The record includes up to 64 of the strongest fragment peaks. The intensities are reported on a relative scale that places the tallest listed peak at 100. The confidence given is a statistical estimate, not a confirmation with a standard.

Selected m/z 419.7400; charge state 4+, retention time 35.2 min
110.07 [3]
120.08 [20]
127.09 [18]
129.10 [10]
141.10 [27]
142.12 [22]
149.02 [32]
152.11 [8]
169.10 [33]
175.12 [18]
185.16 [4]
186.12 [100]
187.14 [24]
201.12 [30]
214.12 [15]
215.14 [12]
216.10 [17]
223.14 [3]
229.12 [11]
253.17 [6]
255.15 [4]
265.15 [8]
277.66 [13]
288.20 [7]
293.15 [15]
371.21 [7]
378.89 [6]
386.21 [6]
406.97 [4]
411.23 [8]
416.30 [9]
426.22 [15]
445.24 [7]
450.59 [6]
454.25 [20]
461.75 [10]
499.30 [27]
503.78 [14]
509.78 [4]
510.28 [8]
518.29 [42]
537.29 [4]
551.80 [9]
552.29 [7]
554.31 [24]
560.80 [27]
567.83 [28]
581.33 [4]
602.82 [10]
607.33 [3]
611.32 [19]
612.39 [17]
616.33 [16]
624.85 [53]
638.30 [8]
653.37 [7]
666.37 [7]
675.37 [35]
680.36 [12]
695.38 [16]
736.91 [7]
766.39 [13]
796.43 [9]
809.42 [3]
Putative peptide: NVLTNVLRPDNHRK
P(correct): 99%
PTMs: none
Chemical formula: C71H122N26O21
Monoisotopic mass: 1674.9278 Da
Matched intensity: 40%
Precursor neutral mass: 1674.931 Da
Order taken from the database: N1-V2, P9-D10, N11-K14
Assignments: [(110.07, "Imm-H"), (129.10, "y1-H2O"), (186.12, "a2"), (214.12, "b2"), (277.66, "y4^2+"), (378.89, "y9^3+"), (411.23, "b4-NH3"), (450.59, "y11^3+"), (461.75, "y7^2+"), (509.78, "y8-NH3^2+"), (518.29, "y8^2+"), (537.29, "y4-NH3"), (554.31, "y4"), (567.83, "y9^2+"), (616.33, "y10-NH3^2+"), (624.85, "y10^2+"), (666.37, "y11-H2O^2+"), (675.37, "y11^2+"), (766.39, "y6")]

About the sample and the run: Source organism: Homo sapiens. Protease: trypsin. Fragmentation = HCD.